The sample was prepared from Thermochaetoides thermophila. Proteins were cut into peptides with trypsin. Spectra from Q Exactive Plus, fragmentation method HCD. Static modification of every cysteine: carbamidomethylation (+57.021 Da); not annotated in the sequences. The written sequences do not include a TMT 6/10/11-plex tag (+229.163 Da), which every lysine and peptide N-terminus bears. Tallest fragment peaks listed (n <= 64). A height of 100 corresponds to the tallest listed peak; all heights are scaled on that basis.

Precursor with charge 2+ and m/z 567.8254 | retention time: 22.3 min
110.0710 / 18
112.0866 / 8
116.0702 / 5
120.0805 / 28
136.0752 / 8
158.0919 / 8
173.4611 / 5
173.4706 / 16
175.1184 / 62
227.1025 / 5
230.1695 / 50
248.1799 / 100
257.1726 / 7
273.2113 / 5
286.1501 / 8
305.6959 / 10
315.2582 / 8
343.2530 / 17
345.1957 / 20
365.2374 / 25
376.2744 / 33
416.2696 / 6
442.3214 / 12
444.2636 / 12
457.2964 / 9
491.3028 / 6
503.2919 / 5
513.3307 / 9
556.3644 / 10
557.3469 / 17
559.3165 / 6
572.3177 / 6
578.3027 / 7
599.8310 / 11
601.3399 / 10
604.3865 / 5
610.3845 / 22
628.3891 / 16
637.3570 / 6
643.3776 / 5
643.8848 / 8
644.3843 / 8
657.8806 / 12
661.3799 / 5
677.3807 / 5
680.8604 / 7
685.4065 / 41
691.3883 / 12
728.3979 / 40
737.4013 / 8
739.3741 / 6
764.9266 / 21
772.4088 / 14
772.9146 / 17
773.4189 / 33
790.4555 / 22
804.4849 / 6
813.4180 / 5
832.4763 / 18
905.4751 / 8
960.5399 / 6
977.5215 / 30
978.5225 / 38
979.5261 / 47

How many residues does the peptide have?
A total of 8 residues.

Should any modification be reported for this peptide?
No modification to report.

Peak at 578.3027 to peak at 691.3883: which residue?
With a residue mass of 113.0841, leucine or isoleucine (L/I) matches the gap of 113.0856.

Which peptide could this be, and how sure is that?
DVLAGFQR - 0.99

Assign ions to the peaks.
175.1184 y1
230.1695 cleaved tag
685.4065 b5
773.4189 y7-NH3
120.0805 F immonium
790.4555 y7
345.1957 b1
832.4763 b6
557.3469 b3
628.3891 b4
691.3883 y6
444.2636 b2
158.0919 y1-NH3
286.1501 y2-NH3
112.0866 R-NH3 immonium
578.3027 y5
960.5399 b7
804.4849 a6
416.2696 a2
559.3165 precursor-NH3++

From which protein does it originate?
Importin N-terminal domain-containing protein (CTHT_0058700, G0SCX4, Chaetomium thermophilum), residues 1028 to 1035.